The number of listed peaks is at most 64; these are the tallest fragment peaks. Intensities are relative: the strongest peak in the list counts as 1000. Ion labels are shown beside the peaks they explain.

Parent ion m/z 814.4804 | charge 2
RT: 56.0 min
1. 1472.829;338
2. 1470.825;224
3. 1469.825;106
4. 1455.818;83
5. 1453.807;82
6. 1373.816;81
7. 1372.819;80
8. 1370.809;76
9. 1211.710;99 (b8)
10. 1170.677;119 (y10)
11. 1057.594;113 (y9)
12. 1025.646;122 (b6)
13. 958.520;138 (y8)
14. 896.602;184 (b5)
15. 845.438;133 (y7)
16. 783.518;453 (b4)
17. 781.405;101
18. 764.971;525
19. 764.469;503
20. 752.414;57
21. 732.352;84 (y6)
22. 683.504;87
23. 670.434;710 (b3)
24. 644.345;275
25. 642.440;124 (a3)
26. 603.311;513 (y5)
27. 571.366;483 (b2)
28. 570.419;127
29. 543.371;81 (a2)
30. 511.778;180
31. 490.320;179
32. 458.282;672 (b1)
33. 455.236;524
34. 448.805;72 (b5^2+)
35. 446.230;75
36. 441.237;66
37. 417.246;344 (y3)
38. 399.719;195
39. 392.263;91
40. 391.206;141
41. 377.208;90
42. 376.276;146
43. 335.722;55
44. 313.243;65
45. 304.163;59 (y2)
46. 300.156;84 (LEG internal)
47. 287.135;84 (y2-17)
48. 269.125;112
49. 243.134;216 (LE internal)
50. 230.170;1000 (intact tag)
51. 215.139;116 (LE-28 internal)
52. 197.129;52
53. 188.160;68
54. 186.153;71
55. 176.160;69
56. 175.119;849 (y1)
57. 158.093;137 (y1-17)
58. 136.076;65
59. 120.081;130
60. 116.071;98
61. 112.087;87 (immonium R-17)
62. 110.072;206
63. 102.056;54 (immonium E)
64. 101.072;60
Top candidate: [+229.1629]-K[+100.0160]LVILEGELER
Confidence in the match: 90%
Modifications: a TMT 6/10/11-plex tag on the N-terminus and succinylation on K1 | Intensity explained: 57% | Bond coverage: 9 of 10 | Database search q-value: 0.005 | Precursor neutral mass: 1626.946 Da

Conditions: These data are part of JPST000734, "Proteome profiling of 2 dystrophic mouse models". Source species: Mus musculus. Sample conditions: strain: C57BL/6 background; material: tibialis anterior muscle; health: mixed: healthy and Duchenne muscular dystrophy models; time: 80 weeks of age; multiplexed genotypes: wild type, mdx, mdx52 (3 mice each); fraction: IEF fraction 33. The digestion used trypsin. Data were collected with HCD fragmentation on Q Exactive.